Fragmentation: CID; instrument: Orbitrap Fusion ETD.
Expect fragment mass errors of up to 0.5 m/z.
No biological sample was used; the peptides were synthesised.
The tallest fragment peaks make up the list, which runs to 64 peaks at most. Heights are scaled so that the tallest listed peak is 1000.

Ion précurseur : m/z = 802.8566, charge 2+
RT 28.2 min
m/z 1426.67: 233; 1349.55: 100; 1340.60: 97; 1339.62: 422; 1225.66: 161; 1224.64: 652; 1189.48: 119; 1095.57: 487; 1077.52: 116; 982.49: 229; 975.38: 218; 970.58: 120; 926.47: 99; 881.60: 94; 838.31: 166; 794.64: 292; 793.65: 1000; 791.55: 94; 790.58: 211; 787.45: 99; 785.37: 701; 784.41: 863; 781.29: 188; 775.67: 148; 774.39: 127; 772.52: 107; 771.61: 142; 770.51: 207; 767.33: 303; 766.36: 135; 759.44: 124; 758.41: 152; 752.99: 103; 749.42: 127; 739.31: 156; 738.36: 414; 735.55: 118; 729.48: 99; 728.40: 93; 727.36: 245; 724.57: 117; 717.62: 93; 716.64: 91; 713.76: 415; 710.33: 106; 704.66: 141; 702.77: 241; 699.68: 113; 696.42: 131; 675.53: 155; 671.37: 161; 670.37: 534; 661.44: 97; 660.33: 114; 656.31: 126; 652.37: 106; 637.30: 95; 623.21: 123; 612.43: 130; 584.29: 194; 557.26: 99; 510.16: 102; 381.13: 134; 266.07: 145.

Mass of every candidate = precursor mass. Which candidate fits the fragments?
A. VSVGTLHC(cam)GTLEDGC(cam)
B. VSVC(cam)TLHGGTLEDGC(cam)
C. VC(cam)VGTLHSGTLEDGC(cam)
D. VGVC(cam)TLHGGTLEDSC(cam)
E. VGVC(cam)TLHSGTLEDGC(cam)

VGVC(cam)TLHGGTLEDSC(cam), candidate D. Number of matched b and y ions: 5 for A, 4 for B, 7 for C, 22 for D and 10 for E.

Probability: 99%
Fragment assignments:
- y2, 266.07
- y3, 381.13
- y4, 510.16
- y5, 623.21
- b13^2, 670.37
- y12^2, 675.53
- b14^2, 713.76
- b7-H2O, 749.42
- b7, 767.33
- y7, 781.29
- precursor-H2O^2, 793.65
- y8, 838.31
- y9, 975.38
- b10, 982.49
- b11-H2O, 1077.52
- b11, 1095.57
- y11, 1189.48
- b12, 1224.64
- b12 M+1, 1225.66
- b13, 1339.62
- b13 M+1, 1340.60
- y12, 1349.55
- b14, 1426.67